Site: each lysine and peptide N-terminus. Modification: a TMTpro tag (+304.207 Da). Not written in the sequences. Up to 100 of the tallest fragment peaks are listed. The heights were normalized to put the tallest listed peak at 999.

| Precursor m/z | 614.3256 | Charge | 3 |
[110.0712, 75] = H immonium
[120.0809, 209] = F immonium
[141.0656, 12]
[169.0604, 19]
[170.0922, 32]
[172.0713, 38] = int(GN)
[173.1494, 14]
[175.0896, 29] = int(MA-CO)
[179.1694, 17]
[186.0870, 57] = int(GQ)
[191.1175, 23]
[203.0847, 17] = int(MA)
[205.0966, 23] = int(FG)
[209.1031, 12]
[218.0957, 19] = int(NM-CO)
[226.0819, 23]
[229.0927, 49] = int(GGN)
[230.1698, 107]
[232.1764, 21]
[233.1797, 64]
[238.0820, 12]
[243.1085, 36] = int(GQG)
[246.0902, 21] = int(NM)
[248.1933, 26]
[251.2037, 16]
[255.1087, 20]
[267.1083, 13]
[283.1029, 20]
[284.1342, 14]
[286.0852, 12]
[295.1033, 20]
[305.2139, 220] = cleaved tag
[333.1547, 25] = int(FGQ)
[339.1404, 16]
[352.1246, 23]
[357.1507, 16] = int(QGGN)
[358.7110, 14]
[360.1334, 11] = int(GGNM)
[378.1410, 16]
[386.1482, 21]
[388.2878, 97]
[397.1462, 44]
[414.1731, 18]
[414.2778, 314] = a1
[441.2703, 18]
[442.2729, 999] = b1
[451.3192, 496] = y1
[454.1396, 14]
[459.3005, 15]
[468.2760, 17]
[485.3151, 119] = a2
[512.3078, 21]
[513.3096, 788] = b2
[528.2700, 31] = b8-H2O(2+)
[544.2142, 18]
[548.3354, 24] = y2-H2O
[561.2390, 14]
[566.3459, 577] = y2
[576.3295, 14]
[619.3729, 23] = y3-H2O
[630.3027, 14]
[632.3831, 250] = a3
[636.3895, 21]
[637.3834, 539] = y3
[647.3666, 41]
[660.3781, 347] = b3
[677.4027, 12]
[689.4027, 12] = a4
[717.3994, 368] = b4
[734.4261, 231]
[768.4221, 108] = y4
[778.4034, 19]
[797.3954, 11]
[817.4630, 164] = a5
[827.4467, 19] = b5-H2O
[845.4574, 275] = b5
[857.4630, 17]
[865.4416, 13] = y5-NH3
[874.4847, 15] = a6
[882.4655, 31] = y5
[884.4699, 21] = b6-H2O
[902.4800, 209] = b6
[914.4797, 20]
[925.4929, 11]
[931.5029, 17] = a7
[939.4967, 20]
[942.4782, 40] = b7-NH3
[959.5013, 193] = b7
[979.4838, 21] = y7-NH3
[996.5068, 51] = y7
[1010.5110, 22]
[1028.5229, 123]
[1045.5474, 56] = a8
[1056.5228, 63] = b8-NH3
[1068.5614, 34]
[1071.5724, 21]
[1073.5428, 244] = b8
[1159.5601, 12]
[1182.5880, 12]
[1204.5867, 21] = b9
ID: HAFGQGGNMADK
Conf.: almost certain
Mods: only the fixed ones | Formula: C67[13C]14H127N19[15N]4O23S | Calculated mass: 1839.9547 Da | Bond coverage: 11 of 11 | Taxon: Mus musculus | Measured neutral mass: 1839.955 Da | Specificity: one end was not made by the enzyme | Order taken from the database: none

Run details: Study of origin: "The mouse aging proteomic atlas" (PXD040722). Species: Mus musculus. The sample: strain: C57BL/6J; genotype: wild type; mixed in run: ages 6, 15, 24 and 30 months. Digest: trypsin. Instrument for these spectra: Orbitrap Fusion Lumos.